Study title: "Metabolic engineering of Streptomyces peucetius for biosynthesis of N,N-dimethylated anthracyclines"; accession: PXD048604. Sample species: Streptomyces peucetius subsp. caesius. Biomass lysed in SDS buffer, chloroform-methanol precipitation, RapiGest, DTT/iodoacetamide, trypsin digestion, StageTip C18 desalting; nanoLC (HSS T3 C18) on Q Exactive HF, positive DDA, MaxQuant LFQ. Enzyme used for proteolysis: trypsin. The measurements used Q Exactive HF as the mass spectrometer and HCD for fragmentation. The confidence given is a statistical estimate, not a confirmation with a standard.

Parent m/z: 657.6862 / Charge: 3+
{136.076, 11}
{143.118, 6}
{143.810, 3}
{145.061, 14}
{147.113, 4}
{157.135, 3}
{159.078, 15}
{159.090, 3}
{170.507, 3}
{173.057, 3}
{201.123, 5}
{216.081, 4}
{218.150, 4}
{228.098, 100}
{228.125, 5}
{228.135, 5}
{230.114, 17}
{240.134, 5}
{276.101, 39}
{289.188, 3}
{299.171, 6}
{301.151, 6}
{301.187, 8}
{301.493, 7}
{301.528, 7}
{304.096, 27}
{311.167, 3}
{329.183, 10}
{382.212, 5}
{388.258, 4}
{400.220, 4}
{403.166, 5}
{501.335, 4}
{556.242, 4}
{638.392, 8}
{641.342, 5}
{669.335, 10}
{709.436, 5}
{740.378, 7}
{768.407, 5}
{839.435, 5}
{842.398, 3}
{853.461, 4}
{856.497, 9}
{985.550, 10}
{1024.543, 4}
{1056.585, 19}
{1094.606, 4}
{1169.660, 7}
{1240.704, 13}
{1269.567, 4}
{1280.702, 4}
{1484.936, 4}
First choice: [Carbamidomethyl]-DMVTGAVALAEFAHIVAAK (very likely, 85%)
PTMs: carbamidomethylation on the N-terminus
Chemical formula: C88H143N23O26S
Calculated monoisotopic mass: 1970.0295 Da
Share of listed intensity explained: 46%
Backbone bonds with an ion: 15 of 18
Protein: Fructose-bisphosphate aldolase (fbaA, A0ABY6I8X1)
Order not shown by the fragments: T4-V7
Peak identities:
147.113  y1 +K
218.150  y2 +A
289.188  y3 +A
388.258  y4 +V
501.335  y5 +I
638.392  y6 +H
709.436  y7 +A
856.497  y8 +F
985.550  y9 +E
1056.585  y10 +A
1169.660  y11 +L
1240.704  y12 +A
173.057  b1 +[Carbamidomethyl]-D
304.096  b2 +M
403.166  b3 +V
201.123  y2-NH3
145.061  a1
276.101  a2
228.135  int GAV
230.114  int TGA
299.171  int GAVA
329.183  int VTGA